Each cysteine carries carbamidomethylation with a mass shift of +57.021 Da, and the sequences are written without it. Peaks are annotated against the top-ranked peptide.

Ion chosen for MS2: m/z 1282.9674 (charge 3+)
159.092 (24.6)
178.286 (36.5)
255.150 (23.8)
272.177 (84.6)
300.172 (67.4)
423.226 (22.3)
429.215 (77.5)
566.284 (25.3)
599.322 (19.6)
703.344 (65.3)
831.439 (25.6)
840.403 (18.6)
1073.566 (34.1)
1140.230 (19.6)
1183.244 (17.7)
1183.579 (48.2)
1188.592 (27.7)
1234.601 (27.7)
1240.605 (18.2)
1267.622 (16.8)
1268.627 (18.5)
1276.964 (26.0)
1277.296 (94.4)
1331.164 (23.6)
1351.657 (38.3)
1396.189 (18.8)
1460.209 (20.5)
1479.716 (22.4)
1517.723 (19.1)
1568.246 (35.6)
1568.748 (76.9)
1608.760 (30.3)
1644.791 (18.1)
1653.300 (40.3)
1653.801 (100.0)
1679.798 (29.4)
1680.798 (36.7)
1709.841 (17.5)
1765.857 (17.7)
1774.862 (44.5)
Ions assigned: 1653.801 is y27++ 13C, 1277.296 is parent-NH3+++, 272.177 is a2, 429.215 is b3, 1568.748 is y25++ 13C, 300.172 is b2, 703.344 is y5, 1183.579 is y29+++ 13C, 1774.862 is y14-H2O, 1653.300 is y27++, 1351.657 is y10, 1680.798 is y13 13C, 1568.246 is y25++, 1073.566 is y8, 1608.760 is y12, 1679.798 is y13, 1188.592 is y9, 1276.964 is parent-H2O+++, 831.439 is y6, 566.284 is y4, 159.092 is imm W, 1331.164 is y21++, 1479.716 is y11, 423.226 is y3, 1460.209 is y23++, 1140.230 is y28+++, 599.322 is b5, 1517.723 is y24++, 840.403 is y13++, 1644.791 is y27-NH3++, 1765.857 is y29-NH3++, 1183.244 is y29+++, 1709.841 is y28++
Putative IDs:
1. WLELGLTDEEKQNQLEQLAEQYDELKHE(+14.02)FEK - probable
Modified residues: methylation on E28
Monoisotopic mass: 3845.8636 Da
Precursor mass error: +4.4 ppm
Taxon: Escherichia coli
Observed mass: 3845.880 Da
Residues whose order the peaks leave open: W1-L2, K11-L18, E24-L25, F29-K31

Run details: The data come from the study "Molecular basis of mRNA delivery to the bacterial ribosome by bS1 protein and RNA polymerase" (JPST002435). Source species: Escherichia coli. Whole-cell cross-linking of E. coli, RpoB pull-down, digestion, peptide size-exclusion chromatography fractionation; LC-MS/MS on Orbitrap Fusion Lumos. Sample details: fraction: peptide SEC fraction 6. Peptides were generated by digestion with trypsin. Measured on Orbitrap Fusion Lumos (HCD).